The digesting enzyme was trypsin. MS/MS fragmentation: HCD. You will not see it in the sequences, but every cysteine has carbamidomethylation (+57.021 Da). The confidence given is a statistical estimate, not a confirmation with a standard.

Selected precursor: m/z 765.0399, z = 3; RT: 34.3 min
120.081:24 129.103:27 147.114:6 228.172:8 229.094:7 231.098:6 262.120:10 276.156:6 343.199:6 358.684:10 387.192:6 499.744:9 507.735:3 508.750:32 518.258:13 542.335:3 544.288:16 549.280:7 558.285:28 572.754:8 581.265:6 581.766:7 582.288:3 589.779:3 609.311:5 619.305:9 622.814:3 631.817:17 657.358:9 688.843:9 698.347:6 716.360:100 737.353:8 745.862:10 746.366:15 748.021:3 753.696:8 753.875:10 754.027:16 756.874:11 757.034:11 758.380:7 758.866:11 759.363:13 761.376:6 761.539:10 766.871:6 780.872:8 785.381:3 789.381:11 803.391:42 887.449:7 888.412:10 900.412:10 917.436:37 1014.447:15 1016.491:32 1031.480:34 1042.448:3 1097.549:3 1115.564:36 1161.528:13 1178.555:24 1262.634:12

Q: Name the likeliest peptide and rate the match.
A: {"VKN(deam)KADTEEVFNNSPTNQEK": "very high"}

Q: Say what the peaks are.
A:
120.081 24 imm(F)
129.103 27 y(1)-H2O
147.114 6 y(1)
228.172 8 b(2)
229.094 7 int. NN
231.098 6 int. TE
262.120 10 int. FN
276.156 6 y(2)
343.199 6 b(3)
358.684 10 y(6)++
387.192 6 y(3)-NH3
499.744 9 b(9)-H2O++
507.735 3 y(9)-NH3++
508.750 32 b(9)++
518.258 13 y(4)
542.335 3 b(5)
544.288 16 none
549.280 7 b(10)-H2O++
558.285 28 b(10)++
572.754 8 none
581.265 6 y(10)-NH3++
581.766 7 y(10)-NH3++ 13C
582.288 3 none
589.779 3 y(10)++
609.311 5 none
619.305 9 y(5)
622.814 3 b(11)-H2O++
631.817 17 b(11)++
657.358 9 b(6)
688.843 9 b(12)++
698.347 6 y(6)-H2O
716.360 100 y(6)
737.353 8 b(13)-NH3++
745.862 10 b(13)++
746.366 15 b(13)++ 13C
748.021 3 none
753.696 8 none
753.875 10 none
754.027 16 none
756.874 11 none
757.034 11 none
758.380 7 none
758.866 11 none
759.363 13 parent-NH3+++
761.376 6 none
761.539 10 none
766.871 6 none
780.872 8 b(14)-NH3++
785.381 3 y(7)-H2O
789.381 11 b(14)++
803.391 42 y(7)
887.449 7 b(8)
888.412 10 none
900.412 10 y(8)-NH3
917.436 37 y(8)
1014.447 15 y(9)-NH3
1016.491 32 b(9)
1031.480 34 y(9)
1042.448 3 none
1097.549 3 b(10)-H2O
1115.564 36 b(10)
1161.528 13 y(10)-NH3
1178.555 24 y(10)
1262.634 12 b(11)

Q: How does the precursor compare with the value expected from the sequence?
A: The theoretical value, m/z 765.0363, yields a relative error of +4.7 ppm.

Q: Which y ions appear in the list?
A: y1, y2, y4, y5, y6, y7, y8, y9 and y10.

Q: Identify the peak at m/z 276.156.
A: m/z 276.156 corresponds to y(2), i.e. the last 2 residues (EK), charge 1+.